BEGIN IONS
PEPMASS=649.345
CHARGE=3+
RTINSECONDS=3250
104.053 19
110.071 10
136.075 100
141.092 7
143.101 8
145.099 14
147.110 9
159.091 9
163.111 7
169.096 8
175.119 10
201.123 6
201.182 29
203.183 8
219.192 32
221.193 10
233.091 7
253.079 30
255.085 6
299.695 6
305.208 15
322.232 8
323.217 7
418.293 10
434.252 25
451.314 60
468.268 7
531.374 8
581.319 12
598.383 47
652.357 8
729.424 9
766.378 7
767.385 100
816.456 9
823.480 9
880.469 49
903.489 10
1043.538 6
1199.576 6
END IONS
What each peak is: 451.314 is y1 +K(+304.21) | 598.383 is y2 +F | 299.695 is y2^2 | 729.424 is y3 +M | 816.456 is y4 +S | 903.489 is y5 +S | 434.252 is b1 +(+304.21)-E | 581.319 is b2 +F | 652.357 is b3 +A | 767.385 is b4 +D | 880.469 is b5 +I | 1043.538 is b6 +Y | 1199.576 is b8-H2O | 104.053 is immonium M | 136.075 is immonium Y
Top candidate: (+304.21)-EFADIYSSMFK(+304.21)
Chance of being right: 99%
Formula: C76[13C]14H136N18[15N]2O25S | Neutral mass: 1945.013 Da | Order not fixed by the main ion series: none

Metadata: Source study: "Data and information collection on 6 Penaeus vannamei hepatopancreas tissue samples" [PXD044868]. The sample was obtained from Penaeus vannamei. Experimental condition: material: hepatopancreas; treatment: white spot syndrome virus infection; time: 12 h post infection. Protease for the digest: trypsin. Data were collected on Q Exactive HF.